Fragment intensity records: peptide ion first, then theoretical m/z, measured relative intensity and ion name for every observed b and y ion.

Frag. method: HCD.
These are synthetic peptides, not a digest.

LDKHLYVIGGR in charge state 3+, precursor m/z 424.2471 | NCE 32
145.0846 ... 2 "y3++"
175.1190 ... 157 "y1"
201.6266 ... 32 "y4++"
229.1183 ... 38 "b2"
232.1404 ... 26 "y2"
247.6397 ... 18 "b4++"
289.1619 ... 796 "y3"
304.1818 ... 29 "b5++"
357.2133 ... 26 "b3"
385.7134 ... 64 "b6++"
402.2459 ... 999 "y4"
435.2476 ... 26 "b7++"
457.7640 ... 206 "y8++"
494.2722 ... 146 "b4"
501.3144 ... 581 "y5"
521.8115 ... 31 "y9++"
579.3250 ... 77 "y10++"
607.3562 ... 173 "b5"
664.3777 ... 464 "y6"
770.4196 ... 117 "b6"
777.4617 ... 296 "y7"
869.4880 ... 63 "b7"
914.5207 ... 66 "y8"

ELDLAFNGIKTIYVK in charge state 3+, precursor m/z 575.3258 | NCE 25
147.1128 ... 35 "y1"
243.1339 ... 43 "b2"
246.1812 ... 18 "y2"
358.1609 ... 19 "b3"
376.2393 ... 7 "y6++"
409.2445 ... 15 "y3"
432.7813 ... 1 "y7++"
461.2920 ... 17 "y8++"
471.2449 ... 3 "b4"
518.3135 ... 70 "y9++"
522.3286 ... 4 "y4"
542.2820 ... 3 "b5"
591.8477 ... 490 "y10++"
623.3763 ... 17 "y5"
627.3663 ... 999 "y11++"
683.9083 ... 222 "y12++"
739.8981 ... 1 "b13++"
741.4218 ... 496 "y13++"
751.4713 ... 18 "y6"
797.9638 ... 22 "y14++"
864.5553 ... 2 "y7"
921.5768 ... 17 "y8"
1035.6198 ... 14 "y9"
1182.6881 ... 6 "y10"
1253.7252 ... 4 "y11"

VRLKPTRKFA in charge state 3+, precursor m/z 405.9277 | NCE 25
237.1234 ... 137 "y2"
249.1815 ... 169 "b4++"
256.1768 ... 190 "b2"
297.7079 ... 144 "b5++"
360.2136 ... 999 "y6++"
365.2183 ... 46 "y3"
369.2609 ... 161 "b3"
424.2610 ... 36 "y7++"
426.2823 ... 111 "b7++"
480.8031 ... 69 "y8++"
490.3298 ... 611 "b8++"
497.3558 ... 680 "b4"
521.3195 ... 90 "y4"
563.8640 ... 351 "b9++"
622.3671 ... 253 "y5"
719.4199 ... 727 "y6"

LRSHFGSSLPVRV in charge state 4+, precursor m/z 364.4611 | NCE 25
118.0863 ... 4 "y1"
235.6579 ... 486 "y4++"
247.6453 ... 25 "b4++"
270.1924 ... 5 "b2"
274.1874 ... 93 "y2"
321.1795 ... 71 "b5++"
349.6903 ... 270 "b6++"
373.2558 ... 258 "y3"
393.2063 ... 189 "b7++"
436.7223 ... 308 "b8++"
470.3085 ... 999 "y4"
493.2643 ... 9 "b9++"
494.2834 ... 175 "b4"
641.3518 ... 25 "b5"
698.3733 ... 28 "b6"
785.4053 ... 10 "b7"
872.4373 ... 17 "b8"

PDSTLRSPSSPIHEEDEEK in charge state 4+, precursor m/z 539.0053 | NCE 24
147.1128 ... 119 "y1"
213.0870 ... 188 "b2"
276.1554 ... 285 "y2"
300.1190 ... 38 "b3"
405.1980 ... 103 "y3"
458.1881 ... 237 "y7++"
459.2370 ... 173 "b13+++"
514.7540 ... 124 "b10++"
545.2654 ... 51 "b15+++"
563.2804 ... 178 "b11++"
583.6077 ... 274 "b16+++"
618.6340 ... 98 "y16+++"
619.8224 ... 115 "b12++"
626.6219 ... 526 "b17+++"
647.6447 ... 793 "y17+++"
649.2675 ... 75 "y5"
669.6361 ... 163 "b18+++"
685.9870 ... 999 "y18+++"
698.8150 ... 62 "y12++"
778.3101 ... 202 "y6"
915.3690 ... 49 "y7"

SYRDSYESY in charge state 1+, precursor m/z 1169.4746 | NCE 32
251.1026 ... 235 "b2"
269.1132 ... 59 "y2"
407.2037 ... 323 "b3"
522.2307 ... 751 "b4"
609.2627 ... 120 "b5"
772.3260 ... 134 "b6"
901.3687 ... 999 "b7"
919.3792 ... 259 "y7"
988.4007 ... 306 "b8"
1082.4425 ... 83 "y8"

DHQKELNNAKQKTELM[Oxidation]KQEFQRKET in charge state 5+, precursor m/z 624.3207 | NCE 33
120.0655 ... 206 "y1"
253.0931 ... 999 "b2"
376.1903 ... 53 "b6++"
381.1517 ... 210 "b3"
404.7192 ... 178 "y6++"
433.2118 ... 54 "b7++"
469.2405 ... 54 "y7++"
478.9198 ... 83 "b12+++"
509.2467 ... 66 "b4"
561.9506 ... 51 "y13+++"
593.3112 ... 79 "b15+++"
597.3173 ... 313 "y9++"
638.2892 ... 77 "b5"
642.3231 ... 63 "b16+++"
653.8286 ... 83 "b11++"
661.3628 ... 186 "y5"
690.0334 ... 77 "y16+++"
717.8760 ... 83 "b12++"
727.3770 ... 129 "y11++"
751.3734 ... 126 "b6"
791.8983 ... 126 "y12++"
808.4312 ... 196 "y6"
827.4357 ... 77 "y20+++"
842.4222 ... 162 "y13++"
906.4697 ... 112 "y14++"
937.4738 ... 175 "y7"
1065.5323 ... 80 "y8"

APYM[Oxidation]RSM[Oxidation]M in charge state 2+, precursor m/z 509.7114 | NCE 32
150.0583 ... 50 "y1"
169.0972 ... 279 "b2"
297.0937 ... 20 "y2"
332.1605 ... 27 "b3"
361.6682 ... 23 "b6++"
425.6664 ... 50 "y6++"
435.1859 ... 83 "b7++"
474.1928 ... 999 "y7++"
540.2269 ... 98 "y4"
635.2970 ... 21 "b5"
687.2623 ... 290 "y5"
722.3290 ... 142 "b6"
850.3256 ... 572 "y6"
869.3644 ... 20 "b7"
947.3784 ... 83 "y7"

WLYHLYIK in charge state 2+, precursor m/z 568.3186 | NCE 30
147.1128 ... 367 "y1"
260.1969 ... 125 "y2"
300.1707 ... 307 "b2"
337.2052 ... 31 "y5++"
418.7369 ... 152 "y6++"
423.2602 ... 138 "y3"
463.2340 ... 34 "b3"
475.2789 ... 105 "y7++"
536.3442 ... 193 "y4"
600.2929 ... 39 "b4"
673.4032 ... 256 "y5"
713.3770 ... 103 "b5"
836.4665 ... 999 "y6"
876.4403 ... 174 "b6"
949.5505 ... 313 "y7"
989.5244 ... 92 "b7"

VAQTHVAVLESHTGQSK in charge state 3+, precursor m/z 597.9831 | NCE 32
147.1128 ... 193 "y1"
171.1128 ... 590 "b2"
234.1448 ... 325 "y2"
269.1426 ... 24 "b5++"
299.1714 ... 239 "b3"
318.6768 ... 71 "b6++"
329.1694 ... 354 "y6++"
354.1954 ... 135 "b7++"
362.2034 ... 37 "y3"
372.6854 ... 634 "y7++"
400.2191 ... 119 "b4"
403.7296 ... 47 "b8++"
419.2249 ... 431 "y4"
437.2067 ... 148 "y8++"
460.2716 ... 31 "b9++"
493.7487 ... 334 "y9++"
520.2725 ... 999 "y5"
524.7929 ... 38 "b10++"
537.2780 ... 554 "b5"
543.2829 ... 167 "y10++"
578.8015 ... 400 "y11++"
628.3357 ... 401 "y12++"
636.3464 ... 451 "b6"
636.8384 ... 75 "b12++"
657.3315 ... 469 "y6"
687.3622 ... 70 "b13++"
696.8651 ... 807 "y13++"
707.3835 ... 710 "b7"
715.8730 ... 50 "b14++"
744.3635 ... 771 "y7"
747.3890 ... 645 "y14++"
779.9023 ... 100 "b15++"
806.4519 ... 687 "b8"
811.4183 ... 396 "y15++"
823.4183 ... 52 "b16++"
846.9368 ... 479 "y16++"
873.4061 ... 609 "y8"
919.5359 ... 167 "b9"
986.4902 ... 515 "y9"
1048.5786 ... 127 "b10"
1085.5586 ... 219 "y10"
1135.6106 ... 94 "b11"
1156.5957 ... 532 "y11"
1255.6641 ... 215 "y12"

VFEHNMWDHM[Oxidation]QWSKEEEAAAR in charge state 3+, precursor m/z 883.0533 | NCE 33
175.1190 ... 301 "y1"
247.1441 ... 321 "b2"
388.2303 ... 244 "y4"
513.2456 ... 326 "b4"
517.2729 ... 233 "y5"
598.7507 ... 95 "b9++"
627.2885 ... 337 "b5"
646.3155 ... 327 "y6"
726.3328 ... 225 "y12++"
736.2977 ... 112 "b11++"
758.3290 ... 742 "b6"
775.3581 ... 768 "y7"
794.8622 ... 397 "y13++"
852.3757 ... 89 "y14++"
903.4531 ... 531 "y8"
945.4154 ... 117 "y15++"
990.4850 ... 999 "y9"
1010.9357 ... 268 "y16++"
1059.4353 ... 451 "b8"
1067.9572 ... 394 "y17++"
1136.4866 ... 253 "y18++"
1176.5643 ... 595 "y10"
1304.6229 ... 204 "y11"

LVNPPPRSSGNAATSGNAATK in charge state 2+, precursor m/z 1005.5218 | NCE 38
147.1128 ... 311 "y1"
213.1598 ... 870 "b2"
248.1605 ... 999 "y2"
319.1976 ... 530 "y3"
327.2027 ... 549 "b3"
390.2347 ... 204 "y4"
561.2991 ... 177 "y6"
648.3311 ... 192 "y7"
793.8977 ... 214 "y17++"
842.4241 ... 654 "y18++"
1005.5476 ... 881 "b10"
1261.6648 ... 226 "b13"

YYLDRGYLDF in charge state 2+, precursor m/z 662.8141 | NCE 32
166.0863 ... 379 "y1"
281.1132 ... 323 "y2"
327.1339 ... 219 "b2"
394.1973 ... 17 "y3"
555.2449 ... 6 "b4"
711.3461 ... 58 "b5"
768.3675 ... 84 "b6"
770.3832 ... 106 "y6"
885.4101 ... 249 "y7"
931.4308 ... 301 "b7"
998.4942 ... 999 "y8"
1044.5149 ... 282 "b8"
1159.5419 ... 372 "b9"
1161.5575 ... 259 "y9"